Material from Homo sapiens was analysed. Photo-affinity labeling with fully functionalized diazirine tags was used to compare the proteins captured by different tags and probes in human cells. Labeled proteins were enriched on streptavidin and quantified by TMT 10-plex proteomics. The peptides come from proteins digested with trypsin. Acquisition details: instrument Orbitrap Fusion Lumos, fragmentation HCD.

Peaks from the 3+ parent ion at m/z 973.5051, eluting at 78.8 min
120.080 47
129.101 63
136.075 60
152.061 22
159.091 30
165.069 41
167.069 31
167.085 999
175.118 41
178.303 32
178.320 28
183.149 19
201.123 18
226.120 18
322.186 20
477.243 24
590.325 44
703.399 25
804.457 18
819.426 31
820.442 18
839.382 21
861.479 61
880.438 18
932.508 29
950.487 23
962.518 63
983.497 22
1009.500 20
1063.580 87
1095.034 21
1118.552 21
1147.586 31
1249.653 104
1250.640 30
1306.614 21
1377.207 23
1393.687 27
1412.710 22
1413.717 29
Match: KFSLDDLLTNVM[Oxidation]LYWTTGTIISSQR (confident)
Modified residues: oxidation on M12
Monoisotopic mass: 2917.4895 Da
Precursor mass error: +1.3 ppm
Matched intensity: 34%
From protein: Epoxide hydrolase 1 (EPHX1, P07099)
Residues: 348-372
Protein's organism: Homo sapiens
Order not fixed by the main ion series: K1-L7, T9-N10, V11-M12, S22-Q24
Annotated peaks: 175.118 = y1, 477.243 = y4, 590.325 = y5, 703.399 = y6, 804.457 = y7, 861.479 = y8, 962.518 = y9, 1063.580 = y10, 1249.653 = y11, 1412.710 = y12, 819.426 = b7, 932.508 = b8, 1147.586 = b10, 1393.687 = b12, 120.080 = imm(F), 136.075 = imm(Y), 159.091 = imm(W), 1413.717 = y12 M+1